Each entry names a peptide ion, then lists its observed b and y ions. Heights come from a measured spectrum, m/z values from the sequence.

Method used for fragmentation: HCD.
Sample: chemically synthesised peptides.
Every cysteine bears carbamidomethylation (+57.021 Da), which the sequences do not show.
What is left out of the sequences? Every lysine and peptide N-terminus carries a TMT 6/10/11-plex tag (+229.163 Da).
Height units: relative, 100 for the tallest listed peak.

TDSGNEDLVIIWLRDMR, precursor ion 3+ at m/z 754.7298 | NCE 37
[175.119, 27] (y1)
[306.159, 100] (y2)
[331.218, 5] (b1)
[421.186, 4] (y3)
[446.245, 17] (b2)
[533.277, 6] (b3)
[590.298, 8] (b4)
[601.347, 1] (y9(2+))
[657.889, 7] (y10(2+))
[704.341, 11] (b5)
[833.384, 7] (b6)
[865.456, 2] (y14(2+))
[876.451, 5] (y6)
[908.972, 5] (y15(2+))
[921.502, 3] (b14(2+))
[948.411, 53] (b7)
[966.486, 2] (y16(2+))
[979.015, 24] (b15(2+))
[989.535, 4] (y7)
[1044.535, 2] (b16(2+))
[1061.495, 18] (b8)
[1102.619, 3] (y8)
[1160.563, 13] (b9)
[1273.647, 5] (b10)
[1386.731, 2] (b11)
[1729.905, 2] (y14)

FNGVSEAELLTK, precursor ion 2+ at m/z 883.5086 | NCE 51
[376.276, 38] (y1)
[377.239, 84] (b1)
[477.323, 29] (y2)
[491.282, 96] (b2)
[548.303, 100] (b3)
[590.407, 9] (y3)
[647.371, 41] (b4)
[703.492, 2] (y4)
[734.403, 30] (b5)
[863.446, 37] (b6)
[934.483, 15] (b7)
[1063.526, 7] (b8)

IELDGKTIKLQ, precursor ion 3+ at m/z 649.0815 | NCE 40
[147.076, 12] (y1)
[260.160, 5] (y2)
[343.254, 68] (b1)
[472.297, 63] (b2)
[557.847, 15] (b6(2+))
[585.381, 17] (b3)
[608.371, 17] (b7(2+))
[617.418, 32] (y3)
[623.418, 100] (y7(2+))
[664.913, 12] (b8(2+))
[680.932, 7] (y8(2+))
[700.408, 88] (b4)
[730.502, 12] (y4)
[737.474, 12] (y9(2+))
[757.429, 5] (b5)
[801.995, 17] (y10(2+))
[831.550, 17] (y5)

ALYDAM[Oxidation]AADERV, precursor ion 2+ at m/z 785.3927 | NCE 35
[274.187, 16] (y2)
[301.207, 33] (b1)
[403.230, 100] (y3)
[414.291, 25] (b2)
[518.257, 2] (y4)
[577.355, 11] (b3)
[589.294, 3] (y5)
[660.331, 4] (y6)
[692.382, 46] (b4)
[726.853, 4] (b11(2+))
[763.419, 18] (b5)
[878.404, 4] (y8)
[910.454, 3] (b6)
[981.491, 2] (b7)
[993.431, 2] (y9)
[1052.528, 1] (b8)
[1156.494, 2] (y10)
[1167.555, 4] (b9)

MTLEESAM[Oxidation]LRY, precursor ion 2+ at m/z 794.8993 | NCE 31
[361.211, 50] (b1)
[575.342, 25] (b3)
[704.385, 100] (b4)
[833.428, 75] (b5)
[920.460, 25] (b6)
[991.497, 50] (b7)
[1228.588, 25] (y10)

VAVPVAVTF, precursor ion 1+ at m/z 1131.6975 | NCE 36
[267.134, 2] (y2)
[329.239, 27] (b1)
[400.276, 100] (b2)
[499.344, 62] (b3)
[596.397, 4] (b4)
[695.465, 10] (b5)
[766.502, 8] (b6)
[865.571, 2] (b7)

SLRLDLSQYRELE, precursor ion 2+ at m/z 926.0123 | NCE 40
[148.060, 15] (y1)
[261.145, 9] (y2)
[317.202, 42] (b1)
[430.286, 25] (b2)
[507.811, 13] (b7(2+))
[546.288, 15] (y4)
[571.840, 32] (b8(2+))
[586.387, 30] (b3)
[653.372, 19] (b9(2+))
[699.471, 8] (b4)
[731.422, 36] (b10(2+))
[795.944, 21] (b11(2+))
[814.498, 100] (b5)
[837.410, 8] (y6)
[852.486, 21] (b12(2+))
[924.442, 13] (y7)
[927.582, 9] (b6)
[1014.615, 11] (b7)
[1037.526, 100] (y8)
[1142.673, 15] (b8)
[1152.553, 9] (y9)
[1265.637, 17] (y10)
[1305.736, 8] (b9)